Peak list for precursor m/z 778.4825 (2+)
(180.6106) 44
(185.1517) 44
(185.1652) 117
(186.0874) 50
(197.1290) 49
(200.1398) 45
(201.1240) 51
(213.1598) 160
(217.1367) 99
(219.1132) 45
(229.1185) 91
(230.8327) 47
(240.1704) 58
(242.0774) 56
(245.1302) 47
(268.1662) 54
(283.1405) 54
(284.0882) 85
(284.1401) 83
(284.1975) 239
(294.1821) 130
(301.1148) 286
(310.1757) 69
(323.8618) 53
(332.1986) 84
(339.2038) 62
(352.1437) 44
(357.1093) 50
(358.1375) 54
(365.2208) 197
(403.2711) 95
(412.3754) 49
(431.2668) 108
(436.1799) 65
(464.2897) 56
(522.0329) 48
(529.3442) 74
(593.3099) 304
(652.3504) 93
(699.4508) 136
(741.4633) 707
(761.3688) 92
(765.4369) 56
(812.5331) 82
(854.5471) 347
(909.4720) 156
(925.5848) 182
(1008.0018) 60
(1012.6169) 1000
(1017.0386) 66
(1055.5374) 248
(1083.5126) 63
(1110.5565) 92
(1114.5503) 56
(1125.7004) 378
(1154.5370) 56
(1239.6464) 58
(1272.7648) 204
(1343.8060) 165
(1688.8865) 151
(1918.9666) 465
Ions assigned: 741.4633 y7, 854.5471 y8, 925.5848 y9, 1012.6169 y10, 1125.7004 y11, 1272.7648 y12, 1343.8060 y13, 213.1598 b2, 284.1975 b3, 431.2668 b4, 185.1652 a2, 403.2711 a4, 197.1290 internal PV, 201.1240 internal IS, 219.1132 internal AF, 332.1986 internal AFI
Best candidate: LVAFISAIPVTLGVR (confidence 0.99)
Mods: none; Molecular formula: C74H126N18O18; Calculated monoisotopic mass: 1554.9497 Da; Precursor mass error: +0.4 ppm; Matched intensity: 48%; Bond coverage: 7 of 14; Protein: Glycylpeptide N-tetradecanoyltransferase (NMT1, P14743); Observed mass: 1554.950 Da

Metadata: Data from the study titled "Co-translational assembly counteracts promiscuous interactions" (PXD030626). The sample analysed here came from Saccharomyces cerevisiae. The sample: material: affinity pull-down eluate. Protein digestion was performed with trypsin. What were the spectra measured on? Orbitrap Fusion Lumos. Fragments with a clear isotope pattern were recalculated as singly charged ions.